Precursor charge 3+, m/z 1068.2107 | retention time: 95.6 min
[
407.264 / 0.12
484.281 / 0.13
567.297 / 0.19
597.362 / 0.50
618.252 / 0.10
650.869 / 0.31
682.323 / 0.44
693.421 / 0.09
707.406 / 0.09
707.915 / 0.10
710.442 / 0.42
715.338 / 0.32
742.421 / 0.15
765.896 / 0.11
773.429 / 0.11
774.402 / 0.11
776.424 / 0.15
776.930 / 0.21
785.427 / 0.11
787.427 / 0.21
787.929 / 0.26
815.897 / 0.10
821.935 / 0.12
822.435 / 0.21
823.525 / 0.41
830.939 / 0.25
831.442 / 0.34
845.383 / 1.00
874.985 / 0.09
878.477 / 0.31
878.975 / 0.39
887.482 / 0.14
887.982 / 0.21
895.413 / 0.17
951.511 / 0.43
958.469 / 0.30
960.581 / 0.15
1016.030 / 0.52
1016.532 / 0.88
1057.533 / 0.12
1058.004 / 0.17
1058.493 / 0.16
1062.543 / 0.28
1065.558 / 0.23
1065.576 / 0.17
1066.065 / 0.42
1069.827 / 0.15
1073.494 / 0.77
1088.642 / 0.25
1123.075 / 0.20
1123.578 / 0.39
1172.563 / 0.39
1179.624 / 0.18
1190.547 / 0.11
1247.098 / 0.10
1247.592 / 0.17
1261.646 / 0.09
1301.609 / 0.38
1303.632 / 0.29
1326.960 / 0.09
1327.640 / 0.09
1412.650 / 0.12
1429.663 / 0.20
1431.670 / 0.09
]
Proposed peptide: ILEQILIHQPDLC[+57.0215]SLQEVDIYDC[+57.0215]FLK (near certain)
Molecular formula: C144H228N34O44S2; Precursor mass error: +0.4 ppm; Matched intensity: 85%; Bonds covered: 19 of 25; Protein: Nocturnin (XAT740_LOCUS52385, A0A816DCB8); Observed mass: 3201.610 Da; Order not fixed by the main ion series: I1-Q4, P10-D11, F24-K26
Labelled peaks:
y3: 407.26
y4: 567.30
y5: 682.32
y6: 845.38
y7: 958.47
y8: 1073.49
y9: 1172.56
y10: 1301.61
y11: 1429.66
y11^2: 715.34
y14^2: 895.41
y17^2: 1058.00
y19^2: 1190.55
y20^2: 1247.10
y21^2: 1303.63
b4: 484.28
b5: 597.36
b6: 710.44
b7: 823.53
b8: 960.58
b9: 1088.64
b11^2: 650.87
b12^2: 707.41
b13^2: 787.43
b14^2: 830.94
b15^2: 887.48
b16^2: 951.51
b17^2: 1016.03
b18^2: 1065.56
b19^2: 1123.08
b20^2: 1179.62
y11-17: 1412.65
b6-17: 693.42
b14-18^2: 821.94
b14-17^2: 822.44
b15-18^2: 878.48
b15-17^2: 878.98
prec-17^3: 1062.54
b13^2 M+1: 787.93
b14^2 M+1: 831.44
b15^2 M+1: 887.98
b17^2 M+1: 1016.53
b18^2 M+1: 1066.07
b19^2 M+1: 1123.58
y20^2 M+1: 1247.59

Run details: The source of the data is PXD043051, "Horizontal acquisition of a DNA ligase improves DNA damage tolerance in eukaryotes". This sample is of Adineta vaga origin. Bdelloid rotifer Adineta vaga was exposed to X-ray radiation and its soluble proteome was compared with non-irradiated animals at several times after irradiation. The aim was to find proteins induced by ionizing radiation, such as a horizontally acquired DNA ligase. Recorded for this sample: material: whole animal soluble protein extract. The digesting enzyme was trypsin. Instrument used: timsTOF Pro.